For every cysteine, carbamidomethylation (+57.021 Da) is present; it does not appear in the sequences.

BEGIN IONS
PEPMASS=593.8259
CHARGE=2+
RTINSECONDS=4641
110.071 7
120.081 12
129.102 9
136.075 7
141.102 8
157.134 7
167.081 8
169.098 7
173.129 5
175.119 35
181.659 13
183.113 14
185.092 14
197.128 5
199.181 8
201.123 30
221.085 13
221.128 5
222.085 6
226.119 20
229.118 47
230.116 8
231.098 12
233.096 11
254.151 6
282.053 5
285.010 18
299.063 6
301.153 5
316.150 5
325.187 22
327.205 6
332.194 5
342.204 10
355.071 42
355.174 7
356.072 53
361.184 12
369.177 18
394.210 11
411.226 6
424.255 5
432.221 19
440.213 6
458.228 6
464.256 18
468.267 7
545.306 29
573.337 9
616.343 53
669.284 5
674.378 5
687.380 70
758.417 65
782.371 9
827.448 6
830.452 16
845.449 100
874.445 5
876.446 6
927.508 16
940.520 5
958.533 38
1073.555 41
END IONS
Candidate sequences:
* IDLSAAALAADR (prob. 99%)
Modified residues: none; Elemental formula: C50H87N15O18; Calculated monoisotopic mass: 1185.6354 Da; Mass error: +1.6 ppm; Share of listed intensity explained: 54%; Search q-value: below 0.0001; Species: Mycobacterium tuberculosis; Residues whose order the peaks leave open: A10-D11
Explained peaks: y1 = 175.119; a2 = 201.123; b2 = 229.118; int. SAA = 230.116; int. SAAA = 301.153; int. DLS = 316.150; int. AAAL = 327.205; b3 = 342.204; y3 = 361.184; b4-H2O = 411.226; y4 = 432.221; y5 = 545.306; y6 = 616.343; y7 = 687.380; y8 = 758.417; y9 = 845.449; y10-H2O = 940.520; y10 = 958.533; y11 = 1073.555
Probable second peptide in the scan: EMPAWLQANK (2+), giving y3 = 332.194; y5 = 573.337; y7 = 830.452; y8 = 927.508

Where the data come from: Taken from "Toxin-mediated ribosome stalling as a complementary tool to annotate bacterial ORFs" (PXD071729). The sample was taken from Mycobacterium tuberculosis H37Rv. Digestion enzyme: trypsin. Measurements were performed with Orbitrap Eclipse as the instrument.